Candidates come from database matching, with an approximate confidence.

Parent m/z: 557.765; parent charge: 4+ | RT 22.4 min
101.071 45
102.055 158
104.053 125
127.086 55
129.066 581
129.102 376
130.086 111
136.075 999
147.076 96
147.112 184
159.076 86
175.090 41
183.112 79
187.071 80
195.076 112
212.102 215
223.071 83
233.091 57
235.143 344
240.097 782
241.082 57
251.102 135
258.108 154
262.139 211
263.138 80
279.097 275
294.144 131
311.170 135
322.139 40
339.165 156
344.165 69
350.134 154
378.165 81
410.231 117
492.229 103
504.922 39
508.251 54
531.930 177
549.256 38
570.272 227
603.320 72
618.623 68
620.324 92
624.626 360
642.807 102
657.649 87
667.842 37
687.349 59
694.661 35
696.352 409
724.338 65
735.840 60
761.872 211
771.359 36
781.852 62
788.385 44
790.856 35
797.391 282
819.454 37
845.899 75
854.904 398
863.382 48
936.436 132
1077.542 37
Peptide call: EQVYDAMGEKEEAKKTEDK
Probability correct: 99%
Modified residues: none | Calculated mass: 2227.0314 Da | Share of listed intensity explained: 77% | Bond coverage: 14 of 18 | Protein's organism: Homo sapiens
Fragment ions:
* 101.071 = imm Q
* 102.055 = a1
* 104.053 = imm M
* 129.102 = y1-H2O
* 130.086 = y1-NH3
* 136.075 = imm Y
* 147.112 = y1
* 159.076 = int(DA-CO)
* 187.071 = int(DA)
* 235.143 = int(VY-CO)
* 240.097 = b2-H2O
* 241.082 = b2-NH3
* 251.102 = int(YD-CO)
* 258.108 = b2
* 262.139 = y2
* 263.138 = int(VY)
* 279.097 = int(YD)
* 339.165 = b3-H2O
* 350.134 = int(YDA)
* 378.165 = int(VYD)
* 410.231 = y7(2+)
* 492.229 = y4
* 508.251 = y13(3+)
* 531.930 = y14(3+)
* 570.272 = y15(3+)
* 603.320 = y10(2+)
* 620.324 = y5
* 624.626 = y16(3+)
* 657.649 = y17(3+)
* 667.842 = y11(2+)
* 687.349 = y12-H2O(2+)
* 696.352 = y12(2+)
* 761.872 = y13(2+)
* 788.385 = y14-H2O(2+)
* 797.391 = y14(2+)
* 819.454 = y7
* 845.899 = y15-H2O(2+)
* 854.904 = y15(2+)
* 936.436 = y16(2+)
* 1077.542 = y9

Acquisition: Source species: Homo sapiens. Sample conditions: method: strong cation exchange fractionation; extract: strong cation exchange peptide fraction; fraction: SCX fraction 4. For digestion, trypsin was used. Fragmented using HCD.